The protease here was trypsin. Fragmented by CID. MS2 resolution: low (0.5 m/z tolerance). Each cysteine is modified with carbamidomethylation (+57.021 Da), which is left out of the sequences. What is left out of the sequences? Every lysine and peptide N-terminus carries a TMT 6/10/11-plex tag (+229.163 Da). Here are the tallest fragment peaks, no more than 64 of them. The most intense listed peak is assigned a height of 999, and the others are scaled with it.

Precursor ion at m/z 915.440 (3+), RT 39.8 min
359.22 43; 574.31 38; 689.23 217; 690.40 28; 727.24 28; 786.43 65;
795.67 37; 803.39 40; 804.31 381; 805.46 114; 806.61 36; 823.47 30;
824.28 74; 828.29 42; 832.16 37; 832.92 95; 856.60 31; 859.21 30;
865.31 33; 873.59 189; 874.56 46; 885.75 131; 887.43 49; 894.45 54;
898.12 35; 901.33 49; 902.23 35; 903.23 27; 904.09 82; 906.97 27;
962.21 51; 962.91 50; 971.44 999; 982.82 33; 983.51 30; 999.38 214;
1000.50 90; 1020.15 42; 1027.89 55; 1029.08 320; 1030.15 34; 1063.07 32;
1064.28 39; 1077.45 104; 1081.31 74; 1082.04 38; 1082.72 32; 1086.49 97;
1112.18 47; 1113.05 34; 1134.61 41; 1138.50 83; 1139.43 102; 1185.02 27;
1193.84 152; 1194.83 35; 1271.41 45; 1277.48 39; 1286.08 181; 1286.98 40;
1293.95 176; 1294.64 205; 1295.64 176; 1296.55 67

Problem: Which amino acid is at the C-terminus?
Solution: Arginine, R.

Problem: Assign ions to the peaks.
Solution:
b1: 359.22
b3: 574.31
b4: 689.23
b4 M+1: 690.40
b5: 804.31
y15^2: 832.92
b14^2: 873.59
b6-NH3: 901.33
y17^2: 971.44
y8: 999.38
y8 M+1: 1000.50
b7: 1081.31
y19^2: 1086.49
b8 or y9-NH3: 1138.50
y21^2: 1193.84
b21^2: 1286.08

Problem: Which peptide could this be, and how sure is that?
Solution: ETNDDNYGPGPSLRPPNVACWR
Certainty: confident

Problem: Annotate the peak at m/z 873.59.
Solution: m/z 873.59 is labelled b14^2, which refers to the first 14 residues (ETNDDNYGPGPSLR), charge 2+.

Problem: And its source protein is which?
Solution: Protein PRRC2C (PRRC2C, Q9Y520), residues 158 to 179.

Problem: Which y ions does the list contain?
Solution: y8, y15, y17, y19 and y21.